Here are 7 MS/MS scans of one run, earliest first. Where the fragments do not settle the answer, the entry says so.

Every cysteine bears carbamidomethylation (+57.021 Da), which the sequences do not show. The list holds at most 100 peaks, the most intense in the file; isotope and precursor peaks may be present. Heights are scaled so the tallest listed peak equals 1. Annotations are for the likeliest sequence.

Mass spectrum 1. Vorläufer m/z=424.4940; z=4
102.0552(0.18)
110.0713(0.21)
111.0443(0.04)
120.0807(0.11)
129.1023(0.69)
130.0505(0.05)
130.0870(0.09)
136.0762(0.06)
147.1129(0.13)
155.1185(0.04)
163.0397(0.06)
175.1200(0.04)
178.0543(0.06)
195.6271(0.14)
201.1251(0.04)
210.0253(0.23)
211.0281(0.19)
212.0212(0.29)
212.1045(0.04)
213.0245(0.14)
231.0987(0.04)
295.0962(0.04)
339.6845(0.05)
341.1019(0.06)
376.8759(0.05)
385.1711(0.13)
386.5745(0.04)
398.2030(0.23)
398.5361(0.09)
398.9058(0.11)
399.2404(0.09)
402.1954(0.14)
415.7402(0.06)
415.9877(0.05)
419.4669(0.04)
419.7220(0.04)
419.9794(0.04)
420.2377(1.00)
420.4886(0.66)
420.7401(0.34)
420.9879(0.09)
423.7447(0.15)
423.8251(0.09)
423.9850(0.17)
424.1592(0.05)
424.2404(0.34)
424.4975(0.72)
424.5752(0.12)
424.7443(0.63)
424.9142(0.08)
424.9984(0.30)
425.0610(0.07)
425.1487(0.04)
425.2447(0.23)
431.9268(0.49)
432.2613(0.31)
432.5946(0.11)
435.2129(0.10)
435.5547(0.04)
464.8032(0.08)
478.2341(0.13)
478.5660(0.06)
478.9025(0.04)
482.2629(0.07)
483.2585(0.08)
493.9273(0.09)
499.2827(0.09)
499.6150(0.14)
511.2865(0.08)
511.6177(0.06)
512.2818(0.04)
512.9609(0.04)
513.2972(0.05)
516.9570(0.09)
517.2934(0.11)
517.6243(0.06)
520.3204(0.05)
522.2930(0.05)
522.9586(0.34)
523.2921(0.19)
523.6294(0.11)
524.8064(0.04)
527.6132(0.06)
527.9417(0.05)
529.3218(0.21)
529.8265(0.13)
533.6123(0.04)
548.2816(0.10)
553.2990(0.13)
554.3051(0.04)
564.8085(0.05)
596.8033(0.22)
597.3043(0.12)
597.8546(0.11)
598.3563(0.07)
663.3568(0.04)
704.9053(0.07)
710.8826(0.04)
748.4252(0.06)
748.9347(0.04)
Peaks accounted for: 420.2377: precursor-NH3^4+, 424.4975: precursor^4+, 129.1023: y(1)-H2O, 420.4886: precursor-NH3^4+ isotope, 424.7443: precursor^4+ isotope, 431.9268: y(11)^3+, 522.9586: y(14)^3+, 420.7401: precursor-NH3^4+ 2nd isotope, 432.2613: y(11)^3+ isotope, 424.9984: precursor^4+ 2nd isotope, 110.0713: imm. H, 529.3218: y(9)^2+, 523.2921: y(14)^3+ isotope, 102.0552: imm. E, 499.6150: y(13)^3+ isotope, 402.1954: b(4), 385.1711: b(4)-NH3, 529.8265: y(9)^2+ isotope, 147.1129: y(1), 523.6294: y(14)^3+ 2nd isotope, 597.8546: y(10)^2+, 517.2934: b(14)^3+ isotope, 398.9058: y(10)^3+, 432.5946: y(11)^3+ 2nd isotope, 516.9570: b(14)^3+, 130.0870: y(1)-NH3, 499.2827: y(13)^3+, 420.9879: precursor-NH3^4+ 3rd isotope, 399.2404: y(10)^3+ isotope, 464.8032: y(8)^2+, 483.2585: b(5)-H2O, 598.3563: y(10)^2+ isotope, 704.9053: y(12)^2+, 748.4252: y(13)^2+, 517.6243: b(14)^3+ 2nd isotope, 520.3204: y(9)-H2O^2+
Proposed peptides:
- KASDVHEVRKVLGEK	near certain
Mods: none
Formula: C73H127N23O23
Bond coverage: 8 of 14
Protein's organism: Homo sapiens

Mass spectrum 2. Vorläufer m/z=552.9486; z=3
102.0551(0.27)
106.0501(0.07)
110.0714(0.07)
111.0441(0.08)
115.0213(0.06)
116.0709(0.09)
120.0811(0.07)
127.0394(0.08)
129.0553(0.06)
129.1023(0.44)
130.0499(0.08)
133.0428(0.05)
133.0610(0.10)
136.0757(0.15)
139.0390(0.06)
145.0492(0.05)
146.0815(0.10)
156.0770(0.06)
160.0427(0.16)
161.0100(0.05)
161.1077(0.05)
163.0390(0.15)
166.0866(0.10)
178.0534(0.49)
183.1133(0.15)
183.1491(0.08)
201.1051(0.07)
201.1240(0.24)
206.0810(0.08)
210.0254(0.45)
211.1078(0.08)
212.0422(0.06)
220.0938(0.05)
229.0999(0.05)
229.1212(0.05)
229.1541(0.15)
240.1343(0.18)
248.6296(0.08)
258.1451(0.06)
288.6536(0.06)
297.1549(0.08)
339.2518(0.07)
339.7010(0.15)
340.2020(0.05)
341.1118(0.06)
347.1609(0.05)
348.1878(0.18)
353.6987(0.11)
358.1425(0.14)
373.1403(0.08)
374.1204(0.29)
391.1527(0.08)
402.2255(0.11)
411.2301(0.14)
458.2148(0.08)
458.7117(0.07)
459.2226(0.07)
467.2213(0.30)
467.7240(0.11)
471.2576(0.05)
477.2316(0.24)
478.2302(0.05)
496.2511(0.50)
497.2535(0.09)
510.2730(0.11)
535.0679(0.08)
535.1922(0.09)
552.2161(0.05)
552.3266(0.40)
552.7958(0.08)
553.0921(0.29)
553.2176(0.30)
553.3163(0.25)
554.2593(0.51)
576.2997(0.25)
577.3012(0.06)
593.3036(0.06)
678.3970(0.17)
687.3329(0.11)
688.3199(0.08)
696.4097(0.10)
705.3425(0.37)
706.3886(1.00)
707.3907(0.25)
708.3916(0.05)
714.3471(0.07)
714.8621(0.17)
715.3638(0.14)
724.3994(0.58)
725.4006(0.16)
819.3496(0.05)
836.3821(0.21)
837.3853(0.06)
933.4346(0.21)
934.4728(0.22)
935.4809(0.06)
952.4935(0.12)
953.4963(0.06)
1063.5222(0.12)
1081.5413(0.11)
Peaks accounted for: 706.3886: b(6)-H2O, 724.3994: b(6), 496.2511: b(4)-H2O, 705.3425: y(6), 467.2213: y(8)^2+, 102.0551: a(1), 707.3907: b(6)-H2O isotope, 576.2997: y(5), 477.2316: y(4), 201.1240: a(2), 836.3821: y(7), 933.4346: y(8), 240.1343: int. EK-H2O, 348.1878: y(3), 714.8621: y(12)^2+, 725.4006: b(6) isotope, 411.2301: b(7)^2+, 358.1425: int. PME, 715.3638: y(12)^2+ isotope, 952.4935: b(8), 1063.5222: b(9)-H2O, 1081.5413: b(9), 467.7240: y(8)^2+ isotope, 402.2255: b(7)-H2O^2+, 687.3329: y(6)-H2O, 353.6987: b(6)-H2O^2+, 696.4097: a(6), 166.0866: y(3)-NH3^2+, 497.2535: b(4)-H2O isotope, 211.1078: b(2)-H2O, 248.6296: b(4)-H2O^2+, 297.1549: b(5)-H2O^2+, 458.2148: y(8)-H2O^2+, 688.3199: y(6)-NH3, 201.1051: int. PM-CO, 106.0501: y(1), 459.2226: y(4)-H2O, 714.3471: int. PMEVEK, 258.1451: int. EK, 837.3853: y(7) isotope, 288.6536: y(5)^2+, 577.3012: y(5) isotope, 593.3036: b(5)-H2O, 953.4963: b(8) isotope, 229.1212: b(2), 471.2576: int. VEKN, 229.0999: int. PM, 220.0938: y(2), 478.2302: y(4) isotope, 708.3916: b(6)-H2O 2nd isotope, 819.3496: y(7)-NH3
Proposed peptides:
- EVERPLPMEVEKNS	near certain
Mods: none
Formula: C70H117N19O25S
Bond coverage: 9 of 13
Protein's organism: Homo sapiens

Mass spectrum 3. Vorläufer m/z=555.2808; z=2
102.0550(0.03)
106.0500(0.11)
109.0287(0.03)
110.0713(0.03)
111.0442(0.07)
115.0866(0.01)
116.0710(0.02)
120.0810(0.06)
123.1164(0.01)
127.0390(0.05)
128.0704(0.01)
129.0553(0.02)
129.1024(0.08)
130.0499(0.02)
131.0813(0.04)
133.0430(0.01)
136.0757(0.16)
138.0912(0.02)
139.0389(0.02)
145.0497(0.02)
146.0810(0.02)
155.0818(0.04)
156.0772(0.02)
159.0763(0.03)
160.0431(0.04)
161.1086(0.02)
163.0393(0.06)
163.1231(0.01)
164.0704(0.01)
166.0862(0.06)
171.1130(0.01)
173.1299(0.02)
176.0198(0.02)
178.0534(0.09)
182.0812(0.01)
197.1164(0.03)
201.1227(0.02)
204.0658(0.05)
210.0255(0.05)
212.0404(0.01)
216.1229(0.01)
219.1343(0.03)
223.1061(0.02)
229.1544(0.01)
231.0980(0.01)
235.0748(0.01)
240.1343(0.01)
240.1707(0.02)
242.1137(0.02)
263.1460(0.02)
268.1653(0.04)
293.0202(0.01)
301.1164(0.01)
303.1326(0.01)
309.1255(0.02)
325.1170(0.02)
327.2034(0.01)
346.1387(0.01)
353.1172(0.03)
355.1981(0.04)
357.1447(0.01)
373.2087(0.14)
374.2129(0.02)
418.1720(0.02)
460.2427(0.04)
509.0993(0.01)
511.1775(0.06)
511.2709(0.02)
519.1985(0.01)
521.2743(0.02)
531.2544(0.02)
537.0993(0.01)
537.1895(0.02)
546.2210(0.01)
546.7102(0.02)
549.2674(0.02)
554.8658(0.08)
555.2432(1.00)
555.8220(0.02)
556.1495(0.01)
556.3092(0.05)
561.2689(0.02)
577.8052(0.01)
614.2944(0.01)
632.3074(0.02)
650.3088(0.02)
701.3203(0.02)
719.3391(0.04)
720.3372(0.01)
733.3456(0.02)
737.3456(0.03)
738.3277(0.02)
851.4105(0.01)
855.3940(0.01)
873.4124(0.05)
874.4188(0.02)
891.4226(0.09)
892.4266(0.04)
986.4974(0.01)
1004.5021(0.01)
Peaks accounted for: 136.0757: imm. Y, 373.2087: y(4), 106.0500: y(1), 891.4226: b(10), 873.4124: b(10)-H2O, 719.3391: b(8)-H2O, 131.0813: a(2), 892.4266: b(10) isotope, 460.2427: y(5), 355.1981: y(4)-H2O, 268.1653: int. PGL, 737.3456: b(8), 159.0763: b(2), 219.1343: y(2), 650.3088: b(7), 632.3074: b(7)-H2O, 374.2129: y(4) isotope, 521.2743: a(6), 549.2674: b(6), 418.1720: b(5)-H2O, 242.1137: int. SPG, 874.4188: b(10)-H2O isotope, 201.1227: y(2)-H2O, 531.2544: b(6)-H2O, 720.3372: b(8)-H2O isotope, 986.4974: b(11)-H2O, 1004.5021: b(11)
Proposed peptides:
- SAYGGLTSPGLS	near certain
Mods: none
Formula: C48H76N12O18
Bond coverage: 6 of 11
Protein's organism: Homo sapiens

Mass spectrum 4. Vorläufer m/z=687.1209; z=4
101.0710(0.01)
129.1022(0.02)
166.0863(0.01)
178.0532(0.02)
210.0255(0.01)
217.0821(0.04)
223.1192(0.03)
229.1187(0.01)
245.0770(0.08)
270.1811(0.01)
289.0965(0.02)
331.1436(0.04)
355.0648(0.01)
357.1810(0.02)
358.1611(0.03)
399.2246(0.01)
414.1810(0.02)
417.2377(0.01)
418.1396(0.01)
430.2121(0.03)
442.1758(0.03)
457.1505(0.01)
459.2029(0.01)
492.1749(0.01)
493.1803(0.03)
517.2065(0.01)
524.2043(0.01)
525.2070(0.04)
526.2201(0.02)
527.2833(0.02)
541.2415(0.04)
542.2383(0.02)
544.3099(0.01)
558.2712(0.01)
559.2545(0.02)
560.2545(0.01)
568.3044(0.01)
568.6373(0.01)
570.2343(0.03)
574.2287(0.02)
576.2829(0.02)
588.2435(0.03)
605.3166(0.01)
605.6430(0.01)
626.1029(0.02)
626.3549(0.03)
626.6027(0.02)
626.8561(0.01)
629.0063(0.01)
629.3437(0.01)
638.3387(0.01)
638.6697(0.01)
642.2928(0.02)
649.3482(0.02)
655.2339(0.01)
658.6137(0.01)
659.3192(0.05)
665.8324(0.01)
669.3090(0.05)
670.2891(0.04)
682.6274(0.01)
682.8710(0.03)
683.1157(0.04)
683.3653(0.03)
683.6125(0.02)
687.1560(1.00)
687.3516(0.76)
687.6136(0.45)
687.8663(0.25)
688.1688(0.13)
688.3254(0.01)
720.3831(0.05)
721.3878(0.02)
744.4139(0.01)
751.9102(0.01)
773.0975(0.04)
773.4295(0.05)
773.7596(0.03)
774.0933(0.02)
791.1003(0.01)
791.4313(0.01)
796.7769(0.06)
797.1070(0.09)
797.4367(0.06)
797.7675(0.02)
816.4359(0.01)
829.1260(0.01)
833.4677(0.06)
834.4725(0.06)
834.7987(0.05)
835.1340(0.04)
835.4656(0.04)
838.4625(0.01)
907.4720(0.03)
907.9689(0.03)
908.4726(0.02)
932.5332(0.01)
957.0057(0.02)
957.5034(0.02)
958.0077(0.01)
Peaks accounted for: 797.1070: y(21)^3+ isotope, 245.0770: b(2), 796.7769: y(21)^3+, 833.4677: y(7), 834.4725: y(7) isotope, 797.4367: y(21)^3+ 2nd isotope, 720.3831: y(6), 773.4295: y(20)^3+ isotope, 217.0821: a(2), 773.0975: y(20)^3+, 683.1157: precursor-NH3^4+ isotope, 773.7596: y(20)^3+ 2nd isotope, 682.8710: precursor-NH3^4+, 626.3549: y(22)^4+ isotope, 683.3653: precursor-NH3^4+ 2nd isotope, 907.4720: b(16)^2+, 907.9689: b(16)^2+ isotope, 358.1611: b(3), 797.7675: y(21)^3+ 3rd isotope, 626.1029: y(22)^4+, 683.6125: precursor-NH3^4+ 3rd isotope, 957.5034: b(17)^2+ isotope, 626.6027: y(22)^4+ 2nd isotope, 957.0057: b(17)^2+, 721.3878: y(6) isotope, 908.4726: b(16)^2+ 2nd isotope, 774.0933: y(20)^3+ 3rd isotope, 649.3482: y(5), 417.2377: y(7)^2+, 816.4359: y(14)^2+, 932.5332: y(8), 682.6274: precursor-H2O^4+, 626.8561: y(22)^4+ 3rd isotope, 638.6697: b(17)^3+ isotope, 605.3166: b(16)^3+, 751.9102: y(13)^2+, 101.0710: imm. Q, 638.3387: b(17)^3+, 958.0077: b(17)^2+ 2nd isotope
Proposed peptides:
- DELASTKQKLEKAENQVLAMRKQS	near certain
Mods: none
Formula: C115H201N35O40S
Bond coverage: 9 of 23
Protein's organism: Homo sapiens

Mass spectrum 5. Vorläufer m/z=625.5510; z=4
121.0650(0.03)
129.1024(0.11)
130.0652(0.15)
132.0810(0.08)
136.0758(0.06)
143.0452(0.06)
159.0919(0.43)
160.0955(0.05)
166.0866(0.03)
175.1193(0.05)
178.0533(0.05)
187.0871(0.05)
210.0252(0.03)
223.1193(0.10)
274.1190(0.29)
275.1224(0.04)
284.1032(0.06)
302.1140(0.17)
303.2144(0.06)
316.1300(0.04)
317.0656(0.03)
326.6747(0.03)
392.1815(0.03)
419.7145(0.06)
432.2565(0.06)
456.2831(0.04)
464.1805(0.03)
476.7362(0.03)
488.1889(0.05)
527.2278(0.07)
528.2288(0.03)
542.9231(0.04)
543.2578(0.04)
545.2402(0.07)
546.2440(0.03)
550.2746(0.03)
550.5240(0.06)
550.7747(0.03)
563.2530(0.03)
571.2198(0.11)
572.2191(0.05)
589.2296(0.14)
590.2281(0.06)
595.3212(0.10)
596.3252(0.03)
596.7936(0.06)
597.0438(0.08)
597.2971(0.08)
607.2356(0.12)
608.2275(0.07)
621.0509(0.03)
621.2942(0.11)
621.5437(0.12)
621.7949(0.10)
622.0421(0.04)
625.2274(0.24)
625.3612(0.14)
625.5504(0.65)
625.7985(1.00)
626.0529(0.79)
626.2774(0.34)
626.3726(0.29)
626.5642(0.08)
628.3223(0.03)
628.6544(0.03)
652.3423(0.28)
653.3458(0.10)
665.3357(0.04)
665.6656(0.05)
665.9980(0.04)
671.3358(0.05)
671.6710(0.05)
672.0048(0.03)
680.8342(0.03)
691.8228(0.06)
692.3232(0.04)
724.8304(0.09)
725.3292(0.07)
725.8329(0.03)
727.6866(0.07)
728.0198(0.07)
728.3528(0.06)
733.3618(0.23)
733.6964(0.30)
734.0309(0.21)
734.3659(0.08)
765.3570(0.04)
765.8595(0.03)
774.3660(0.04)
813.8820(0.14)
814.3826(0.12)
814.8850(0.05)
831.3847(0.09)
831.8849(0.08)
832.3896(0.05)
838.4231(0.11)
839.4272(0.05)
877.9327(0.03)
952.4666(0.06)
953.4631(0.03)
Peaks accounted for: 625.7985: precursor^4+ isotope, 626.0529: precursor^4+ 2nd isotope, 625.5504: precursor^4+, 159.0919: imm. W, 733.6964: y(17)^3+ isotope, 274.1190: a(2), 652.3423: y(5), 733.3618: y(17)^3+, 734.0309: y(17)^3+ 2nd isotope, 302.1140: b(2), 813.8820: y(13)^2+, 814.3826: y(13)^2+ isotope, 621.5437: precursor-NH3^4+ isotope, 838.4231: y(6), 621.2942: precursor-NH3^4+, 621.7949: precursor-NH3^4+ 2nd isotope, 595.3212: y(4), 653.3458: y(5) isotope, 831.3847: b(13)^2+, 724.8304: b(11)^2+, 597.2971: y(18)^4+ 2nd isotope, 597.0438: y(18)^4+ isotope, 734.3659: y(17)^3+ 3rd isotope, 831.8849: b(13)^2+ isotope, 725.3292: b(11)^2+ isotope, 952.4666: y(7), 136.0758: imm. Y, 284.1032: b(2)-H2O, 691.8228: y(11)^2+, 432.2565: y(3), 419.7145: y(6)^2+, 596.7936: y(18)^4+, 303.2144: y(2), 671.6710: y(16)^3+ isotope, 175.1193: y(1), 671.3358: y(16)^3+, 832.3896: b(13)^2+ 2nd isotope, 814.8850: y(13)^2+ 2nd isotope, 488.1889: b(3), 839.4272: y(6) isotope, 160.0955: imm. W isotope, 543.2578: y(13)^3+ isotope, 692.3232: y(11)^2+ isotope, 765.3570: y(12)^2+, 542.9231: y(13)^3+, 275.1224: a(2) isotope, 622.0421: precursor-NH3^4+ 3rd isotope, 774.3660: b(12)^2+, 316.1300: int. WE, 953.4631: y(7) isotope, 326.6747: y(5)^2+, 550.7747: b(8)-H2O^2+ isotope, 550.2746: b(8)-H2O^2+, 628.3223: y(15)^3+, 476.7362: y(7)^2+, 672.0048: y(16)^3+ 2nd isotope, 596.3252: y(4) isotope, 628.6544: y(15)^3+ isotope, 877.9327: y(14)^2+, 765.8595: y(12)^2+ isotope, 725.8329: b(11)^2+ 2nd isotope, 621.0509: precursor-H2O^4+
Proposed peptides:
- DWWEKKPFSEDVNWGYEKR	near certain
Mods: none
Formula: C117H159N29O33
Bond coverage: 16 of 18
Protein's organism: Homo sapiens

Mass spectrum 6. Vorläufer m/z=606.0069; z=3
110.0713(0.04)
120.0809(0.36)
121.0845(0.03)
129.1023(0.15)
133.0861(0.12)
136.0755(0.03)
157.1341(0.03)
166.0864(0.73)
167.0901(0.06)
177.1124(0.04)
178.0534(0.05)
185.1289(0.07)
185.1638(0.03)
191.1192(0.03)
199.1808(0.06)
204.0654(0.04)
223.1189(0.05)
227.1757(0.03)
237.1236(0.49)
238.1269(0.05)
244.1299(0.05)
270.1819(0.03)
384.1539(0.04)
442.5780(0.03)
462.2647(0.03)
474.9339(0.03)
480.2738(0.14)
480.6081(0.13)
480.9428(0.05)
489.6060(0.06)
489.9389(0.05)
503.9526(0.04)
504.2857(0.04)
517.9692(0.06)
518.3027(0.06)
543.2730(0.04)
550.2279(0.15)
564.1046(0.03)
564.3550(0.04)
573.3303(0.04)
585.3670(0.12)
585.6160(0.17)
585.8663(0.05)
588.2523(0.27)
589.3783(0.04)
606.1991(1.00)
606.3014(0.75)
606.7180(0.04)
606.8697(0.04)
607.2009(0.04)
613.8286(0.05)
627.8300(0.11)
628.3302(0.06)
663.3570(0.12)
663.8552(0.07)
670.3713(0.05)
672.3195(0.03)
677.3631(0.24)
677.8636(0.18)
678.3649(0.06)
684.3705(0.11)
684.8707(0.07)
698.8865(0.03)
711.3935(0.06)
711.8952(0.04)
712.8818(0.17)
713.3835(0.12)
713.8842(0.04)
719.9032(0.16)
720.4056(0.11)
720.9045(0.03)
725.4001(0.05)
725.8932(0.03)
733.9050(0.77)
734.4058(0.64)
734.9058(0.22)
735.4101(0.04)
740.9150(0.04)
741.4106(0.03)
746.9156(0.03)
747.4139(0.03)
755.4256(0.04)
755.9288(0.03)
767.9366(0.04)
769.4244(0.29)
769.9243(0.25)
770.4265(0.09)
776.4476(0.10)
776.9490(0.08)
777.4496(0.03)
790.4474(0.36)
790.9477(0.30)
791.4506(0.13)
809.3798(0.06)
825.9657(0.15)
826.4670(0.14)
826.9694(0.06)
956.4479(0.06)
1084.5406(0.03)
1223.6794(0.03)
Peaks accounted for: 733.9050: b(13)^2+, 166.0864: y(1), 734.4058: b(13)^2+ isotope, 237.1236: y(2), 790.4474: b(14)^2+, 120.0809: imm. F, 790.9477: b(14)^2+ isotope, 677.3631: b(12)^2+, 734.9058: b(13)^2+ 2nd isotope, 677.8636: b(12)^2+ isotope, 825.9657: b(15)^2+, 826.4670: b(15)^2+ isotope, 791.4506: b(14)^2+ 2nd isotope, 627.8300: b(11)^2+, 185.1289: int. IA, 956.4479: b(8), 678.3649: b(12)^2+ 2nd isotope, 628.3302: b(11)^2+ isotope, 809.3798: b(7), 826.9694: b(15)^2+ 2nd isotope, 199.1808: int. LI-CO, 167.0901: y(1) isotope, 238.1269: y(2) isotope, 244.1299: b(2), 735.4101: b(13)^2+ 3rd isotope, 543.2730: b(5), 110.0713: imm. H, 672.3195: b(6), 227.1757: int. LI, 157.1341: int. IA-CO, 270.1819: int. GLV, 121.0845: imm. F isotope, 1084.5406: b(9)
Proposed peptides:
- KDLGEEHFKGLVLIAF	near certain
Mods: none
Formula: C86H134N20O23
Bond coverage: 11 of 15
Protein's organism: Bos taurus

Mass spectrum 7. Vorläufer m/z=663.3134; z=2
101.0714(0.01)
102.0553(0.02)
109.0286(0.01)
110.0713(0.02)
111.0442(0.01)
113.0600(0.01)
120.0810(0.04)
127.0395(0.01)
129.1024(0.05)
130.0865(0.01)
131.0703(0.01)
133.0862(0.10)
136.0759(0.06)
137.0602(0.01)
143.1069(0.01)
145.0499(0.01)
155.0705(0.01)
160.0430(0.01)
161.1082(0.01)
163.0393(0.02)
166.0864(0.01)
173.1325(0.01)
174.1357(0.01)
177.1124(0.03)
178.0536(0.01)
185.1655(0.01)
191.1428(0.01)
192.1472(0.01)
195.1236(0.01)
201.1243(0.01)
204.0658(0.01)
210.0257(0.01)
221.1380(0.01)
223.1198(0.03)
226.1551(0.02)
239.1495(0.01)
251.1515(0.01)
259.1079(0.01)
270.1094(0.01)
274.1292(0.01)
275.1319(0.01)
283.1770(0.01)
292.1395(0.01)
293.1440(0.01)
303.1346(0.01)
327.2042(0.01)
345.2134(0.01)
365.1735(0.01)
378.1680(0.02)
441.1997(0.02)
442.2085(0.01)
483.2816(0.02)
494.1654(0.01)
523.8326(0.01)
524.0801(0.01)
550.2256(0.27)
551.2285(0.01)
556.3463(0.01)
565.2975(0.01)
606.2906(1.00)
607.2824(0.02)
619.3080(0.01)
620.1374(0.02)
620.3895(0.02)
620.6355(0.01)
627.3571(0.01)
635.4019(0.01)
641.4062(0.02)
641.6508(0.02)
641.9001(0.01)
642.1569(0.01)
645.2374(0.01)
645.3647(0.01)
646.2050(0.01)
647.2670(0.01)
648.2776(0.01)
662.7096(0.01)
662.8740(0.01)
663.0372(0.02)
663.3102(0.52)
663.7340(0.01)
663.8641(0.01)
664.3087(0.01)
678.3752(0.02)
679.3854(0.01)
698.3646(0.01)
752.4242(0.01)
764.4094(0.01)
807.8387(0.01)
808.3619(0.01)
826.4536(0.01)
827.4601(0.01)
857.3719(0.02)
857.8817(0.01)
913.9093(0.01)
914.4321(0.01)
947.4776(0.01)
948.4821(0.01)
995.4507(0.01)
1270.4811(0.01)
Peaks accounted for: none
Proposed peptides: no confident match

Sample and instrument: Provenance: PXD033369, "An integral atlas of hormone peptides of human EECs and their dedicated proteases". organism=Homo sapiens. Sample details: genotype: CPE knockout. Which protease was used? None; the peptides were measured undigested. The experiment used Orbitrap Exploris 480 as its mass spectrometer.